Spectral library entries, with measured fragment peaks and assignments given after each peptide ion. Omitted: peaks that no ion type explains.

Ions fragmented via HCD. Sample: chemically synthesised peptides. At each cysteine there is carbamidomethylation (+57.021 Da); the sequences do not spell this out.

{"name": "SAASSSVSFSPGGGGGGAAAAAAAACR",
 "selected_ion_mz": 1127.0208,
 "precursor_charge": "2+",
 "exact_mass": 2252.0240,
 "peakList": [[1342.631,100,"y17+"],[1429.659,36,"y18+"],[1663.758,29,"y20+"],[761.367,14,"y8+"],[619.304,14,"y6+"],[548.258,14,"y5+"],[1576.729,13,"y19+"],[690.332,13,"y7+"],[159.077,11,"b2+"],[230.113,11,"b3+"],[1245.580,11,"y16+"],[832.417,11,"y9+"],[299.136,11,"b4-H2O+"],[175.119,10,"y1+"],[1131.533,10,"y14+"],[1188.557,10,"y15+"],[477.224,9,"y4+"],[317.146,9,"b4+"],[386.166,8,"b5-H2O+"],[1074.512,8,"y13+"],[473.198,7,"b6-H2O+"],[1017.496,7,"y12+"],[406.186,6,"y3+"],[1325.604,6,"y17-NH3+"],[335.150,5,"y2+"],[572.267,5,"b7-H2O+"],[1411.676,4,"y18-H2O+"],[389.159,4,"y3-NH3+"],[212.101,4,"b3-H2O+"],[185.091,4,"int(SP)"],[256.128,4,"int(SSV-H2O)"],[322.137,4,"int(SFS)"],[187.107,4,"int(SV)"],[404.180,4,"b5+"],[671.810,4,"y17++"],[271.139,3,"int(GAAA)"],[623.280,3,"y16++"],[903.441,3,"y10+"],[274.140,3,"int(SSV)"],[304.132,3,"int(SFS-H2O)"],[361.171,3,"int(SSSV)"]]}
Chance of being right: 99%